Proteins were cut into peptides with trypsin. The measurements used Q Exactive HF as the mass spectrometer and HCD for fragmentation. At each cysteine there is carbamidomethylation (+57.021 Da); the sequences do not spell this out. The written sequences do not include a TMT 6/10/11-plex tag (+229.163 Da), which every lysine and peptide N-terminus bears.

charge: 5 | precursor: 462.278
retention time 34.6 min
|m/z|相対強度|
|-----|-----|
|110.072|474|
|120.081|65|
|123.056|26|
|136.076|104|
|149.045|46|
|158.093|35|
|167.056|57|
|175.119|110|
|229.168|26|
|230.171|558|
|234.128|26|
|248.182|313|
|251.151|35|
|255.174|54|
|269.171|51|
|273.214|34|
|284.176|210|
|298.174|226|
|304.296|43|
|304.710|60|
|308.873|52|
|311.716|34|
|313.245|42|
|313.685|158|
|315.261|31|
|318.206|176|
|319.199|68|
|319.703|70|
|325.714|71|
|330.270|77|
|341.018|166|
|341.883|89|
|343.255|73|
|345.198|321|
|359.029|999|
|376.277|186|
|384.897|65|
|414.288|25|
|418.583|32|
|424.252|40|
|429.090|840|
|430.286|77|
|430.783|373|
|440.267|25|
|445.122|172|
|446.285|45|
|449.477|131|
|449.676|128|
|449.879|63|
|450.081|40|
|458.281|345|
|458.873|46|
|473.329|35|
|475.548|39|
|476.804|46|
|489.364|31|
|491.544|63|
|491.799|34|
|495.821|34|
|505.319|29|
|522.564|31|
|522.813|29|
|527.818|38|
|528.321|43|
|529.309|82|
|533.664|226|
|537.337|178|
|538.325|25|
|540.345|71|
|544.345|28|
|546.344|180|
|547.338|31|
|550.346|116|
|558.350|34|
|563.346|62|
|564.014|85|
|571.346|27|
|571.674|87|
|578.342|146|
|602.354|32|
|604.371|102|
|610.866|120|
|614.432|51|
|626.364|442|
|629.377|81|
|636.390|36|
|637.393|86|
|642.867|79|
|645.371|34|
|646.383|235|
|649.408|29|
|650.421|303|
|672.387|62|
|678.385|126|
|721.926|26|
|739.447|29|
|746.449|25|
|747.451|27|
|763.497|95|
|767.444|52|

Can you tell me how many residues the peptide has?
Residue count: 13.

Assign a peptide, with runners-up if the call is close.
- DLHKAETYLRVM(+15.99)K, confident, 99%

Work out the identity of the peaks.
376.277 is y1+; 446.285 is y5++; 527.818 is y6++; 578.342 is y7++; 642.867 is y8++; 678.385 is y9++; 571.674 is y10+++; 345.198 is b1+; 458.281 is b2+; 298.174 is b3++; 476.804 is b4++; 318.206 is b4+++; 341.883 is b5+++; 384.897 is b6+++; 418.583 is b7+++; 604.371 is y3-H2O+; 414.288 is y5-CH4SO++; 495.821 is y6-CH4SO++; 546.344 is y7-CH4SO++; 610.866 is y8-CH4SO++; 646.383 is y9-CH4SO++; 440.267 is b2-H2O+; 430.286 is a2+; 449.477 is parent-CH4SO^5; 458.873 is parent-NH3^5; 110.072 is immonium H; 136.076 is immonium Y; 230.171 is whole tag; 449.676 is parent-CH4SO^5 isotope; 449.879 is parent-CH4SO^5 2nd isotope; 450.081 is parent-CH4SO^5 3rd isotope; 528.321 is y6++ isotope